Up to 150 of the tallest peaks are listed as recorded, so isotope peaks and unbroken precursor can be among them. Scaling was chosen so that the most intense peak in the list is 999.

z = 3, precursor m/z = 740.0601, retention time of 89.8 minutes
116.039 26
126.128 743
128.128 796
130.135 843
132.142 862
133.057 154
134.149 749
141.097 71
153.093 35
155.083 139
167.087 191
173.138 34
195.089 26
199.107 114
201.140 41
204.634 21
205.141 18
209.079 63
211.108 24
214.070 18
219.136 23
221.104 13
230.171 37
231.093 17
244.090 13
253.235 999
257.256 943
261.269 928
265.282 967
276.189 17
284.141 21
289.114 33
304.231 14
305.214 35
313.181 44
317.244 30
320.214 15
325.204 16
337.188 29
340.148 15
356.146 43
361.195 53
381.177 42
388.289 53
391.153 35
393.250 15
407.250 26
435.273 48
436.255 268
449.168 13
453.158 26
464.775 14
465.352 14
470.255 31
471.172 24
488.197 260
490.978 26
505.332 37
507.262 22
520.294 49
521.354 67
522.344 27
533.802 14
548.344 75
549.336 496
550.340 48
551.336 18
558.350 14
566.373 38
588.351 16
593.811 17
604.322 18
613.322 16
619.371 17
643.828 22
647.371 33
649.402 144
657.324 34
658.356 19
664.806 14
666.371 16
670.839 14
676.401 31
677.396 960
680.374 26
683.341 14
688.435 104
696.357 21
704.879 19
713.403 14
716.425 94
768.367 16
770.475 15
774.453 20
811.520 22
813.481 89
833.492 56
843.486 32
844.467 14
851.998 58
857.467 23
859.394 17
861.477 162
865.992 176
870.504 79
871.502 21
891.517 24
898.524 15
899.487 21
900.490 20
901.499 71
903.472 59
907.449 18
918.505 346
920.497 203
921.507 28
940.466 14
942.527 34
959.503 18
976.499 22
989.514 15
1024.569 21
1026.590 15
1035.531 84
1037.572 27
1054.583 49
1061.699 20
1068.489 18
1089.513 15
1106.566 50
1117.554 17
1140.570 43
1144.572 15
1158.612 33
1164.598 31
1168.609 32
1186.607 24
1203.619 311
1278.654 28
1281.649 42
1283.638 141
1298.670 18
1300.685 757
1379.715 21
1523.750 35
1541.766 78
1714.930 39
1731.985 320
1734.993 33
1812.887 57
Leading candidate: (+304.21)-MLQPSGPPADK(+304.21)PEEN
Estimated probability: 0.99
PTMs: a TMTpro tag on the N-terminus and a TMTpro tag on K11; Chemical formula: C84[13C]14H158N20[15N]4O31S; Theoretical neutral mass: 2217.1597 Da; Error: -0.5 ppm; Intensity explained: 56%; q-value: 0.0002; Taxon: Cricetulus griseus; Observed mass: 2217.158 Da; Order not shown by the fragments: E13-N15
Assignments: 126.128 reporter ion, 128.128 reporter ion, 130.135 reporter ion, 132.142 reporter ion, 134.149 reporter ion, 155.083 internal-GP, 244.090 y2-H2O, 305.214 intact tag, 356.146 internal-PEE, 381.177 internal-PPAD, 391.153 y3, 436.255 b1, 471.172 y4-NH3, 488.197 y4, 521.354 a2, 549.336 b2, 550.340 b2 isotope, 593.811 y8-NH3 2+, 619.371 internal-ADK(+304.21), 649.402 a3, 670.839 y10-NH3 2+, 677.396 b3, 716.425 internal-PADK(+304.21), 774.453 b4, 813.481 internal-PPADK(+304.21), 833.492 a5, 843.486 b5-H2O, 844.467 b5-NH3, 857.467 b11-NH3 2+, 861.477 b5, 865.992 b11 2+, 903.472 y5-NH3, 918.505 b6, 920.497 y5, 921.507 y5 isotope, 942.527 internal-PADK(+304.21)PE, 1035.531 y6, 1106.566 y7, 1186.607 y8-NH3, 1203.619 y8, 1281.649 b10-NH3, 1283.638 y9-NH3, 1298.670 b10, 1300.685 y9, 1523.750 y12-H2O, 1541.766 y12

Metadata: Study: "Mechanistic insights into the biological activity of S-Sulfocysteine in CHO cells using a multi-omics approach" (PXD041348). The sample was prepared from Cricetulus griseus. Cell pellets lysed in RIPA, reduced/alkylated, on-bead trypsin digestion (KingFisher), TMTpro 16plex labeling, mixed, high-pH reversed-phase fractionation; nanoLC on Aurora C18 column with timsTOF Pro in DDA-PASEF positive mode. The sample: run type: fraction series; strain: CHO-K1 GS; material: cells; extract: tryptic peptides, high pH reversed-phase fraction; fraction: fraction 2. Enzyme used for proteolysis: trypsin. Spectra from timsTOF Pro.